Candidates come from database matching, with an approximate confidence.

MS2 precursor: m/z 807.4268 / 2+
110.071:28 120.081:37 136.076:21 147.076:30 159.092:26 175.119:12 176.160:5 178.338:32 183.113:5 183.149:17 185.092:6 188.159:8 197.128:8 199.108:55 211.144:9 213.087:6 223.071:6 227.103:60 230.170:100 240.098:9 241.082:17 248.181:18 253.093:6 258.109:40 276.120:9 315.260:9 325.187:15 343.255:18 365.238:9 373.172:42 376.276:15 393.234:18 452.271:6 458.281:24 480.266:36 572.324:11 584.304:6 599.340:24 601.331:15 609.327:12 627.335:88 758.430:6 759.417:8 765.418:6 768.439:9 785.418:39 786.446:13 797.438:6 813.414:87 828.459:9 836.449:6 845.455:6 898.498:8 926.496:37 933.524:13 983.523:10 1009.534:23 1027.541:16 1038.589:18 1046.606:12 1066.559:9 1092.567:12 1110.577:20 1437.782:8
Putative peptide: [+229.1629]-YSFWLTTIPEQ (0.99)
Mods: a TMT 6/10/11-plex tag on the N-terminus
Formula: C75[13C]4H113N14[15N]O21
Intensity explained: 67%
Bond coverage: 9 of 10
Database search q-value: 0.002
Protein match: Collagen alpha-2(IV) chain (COL4A2, P08572)
Residues: 1672-1682
Species: Homo sapiens
Neutral mass: 1612.839 Da
Peptide ends: one end was not made by the enzyme
Order not fixed by the main ion series: T7-I8
Peak labels: 120.08 is imm(F); 136.08 is imm(Y); 147.08 is y1; 159.09 is imm(W); 183.15 is int(IP-CO); 199.11 is int(PE-CO); 211.14 is int(IP); 227.10 is int(PE); 230.17 is intact tag; 258.11 is y2-H2O; 276.12 is y2; 365.24 is a1; 373.17 is y3; 393.23 is b1; 452.27 is a2; 480.27 is b2; 599.34 is a3; 609.33 is b3-H2O; 627.34 is b3; 785.42 is a4; 813.41 is b4; 898.50 is a5; 926.50 is b5; 1009.53 is b6-H2O; 1027.54 is b6; 1110.58 is b7-H2O

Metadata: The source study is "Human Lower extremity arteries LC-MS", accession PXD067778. Sampled organism(s): Homo sapiens. The study screens proteins in lower extremity arteries from patients with type 2 diabetes and from non-diabetic controls to find therapeutic targets for diabetic vascular complications. Three diabetic and three control artery samples, obtained at amputation, were labelled with a 6-plex TMT and measured together in repeated injections. Experimental condition: material: lower extremity artery. Enzyme used for proteolysis: trypsin. Recorded with HCD fragmentation (instrument: TripleTOF 5600).